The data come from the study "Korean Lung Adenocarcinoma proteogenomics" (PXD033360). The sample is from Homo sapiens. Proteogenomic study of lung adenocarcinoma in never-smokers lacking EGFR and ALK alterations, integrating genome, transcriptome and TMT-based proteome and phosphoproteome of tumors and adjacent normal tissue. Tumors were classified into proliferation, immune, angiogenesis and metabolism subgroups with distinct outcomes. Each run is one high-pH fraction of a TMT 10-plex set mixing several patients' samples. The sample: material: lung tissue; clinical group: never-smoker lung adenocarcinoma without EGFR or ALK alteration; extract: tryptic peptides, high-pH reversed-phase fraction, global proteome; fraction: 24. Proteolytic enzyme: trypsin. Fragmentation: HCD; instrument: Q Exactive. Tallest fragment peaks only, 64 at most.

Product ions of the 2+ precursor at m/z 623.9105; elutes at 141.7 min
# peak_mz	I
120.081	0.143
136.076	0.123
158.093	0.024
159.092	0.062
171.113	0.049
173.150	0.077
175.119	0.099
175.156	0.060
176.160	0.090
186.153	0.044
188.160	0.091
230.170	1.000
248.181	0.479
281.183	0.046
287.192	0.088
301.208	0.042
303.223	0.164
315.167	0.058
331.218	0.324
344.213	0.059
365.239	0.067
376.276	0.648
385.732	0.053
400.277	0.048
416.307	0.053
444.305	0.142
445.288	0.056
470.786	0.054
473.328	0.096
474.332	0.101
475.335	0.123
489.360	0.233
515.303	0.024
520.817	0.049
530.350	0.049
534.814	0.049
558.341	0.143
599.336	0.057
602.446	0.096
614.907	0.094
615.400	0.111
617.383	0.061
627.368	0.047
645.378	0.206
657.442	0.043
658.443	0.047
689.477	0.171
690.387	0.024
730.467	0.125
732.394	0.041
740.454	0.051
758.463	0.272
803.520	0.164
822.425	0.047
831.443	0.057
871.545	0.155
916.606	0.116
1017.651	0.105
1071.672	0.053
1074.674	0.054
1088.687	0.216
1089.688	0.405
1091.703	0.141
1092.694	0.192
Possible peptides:
#1 (tmt)-TINSLIK(tmt) | fairly confident, 85%
#2 (tmt)-TLNSLIK(tmt) | doubtful, 15%
Mass alone cannot separate the I and L versions.
Modified residues: a TMT 6/10/11-plex tag on the N-terminus and a TMT 6/10/11-plex tag on K7 | Chemical formula: C51[13C]8H105N11[15N]2O15 | Precursor mass error: +0.2 ppm | Share of listed intensity explained: 54% | Bonds covered: 6 of 6 | Stretches of unproven order: none
Ion assignments (top candidate): 230.170 -> tag ion, 376.276 -> y1, 331.218 -> b1, 758.463 -> b5, 489.360 -> y2, 645.378 -> b4, 689.477 -> y4, 303.223 -> a1, 803.520 -> y5, 871.545 -> b6, 558.341 -> b3, 444.305 -> b2, 730.467 -> a5, 916.606 -> y6, 615.400 -> p-NH3++, 602.446 -> y3, 614.907 -> p-H2O++, 617.383 -> a4, 315.167 -> int INS, 416.307 -> a2, 740.454 -> b5-H2O, 530.350 -> a3, 627.368 -> b4-H2O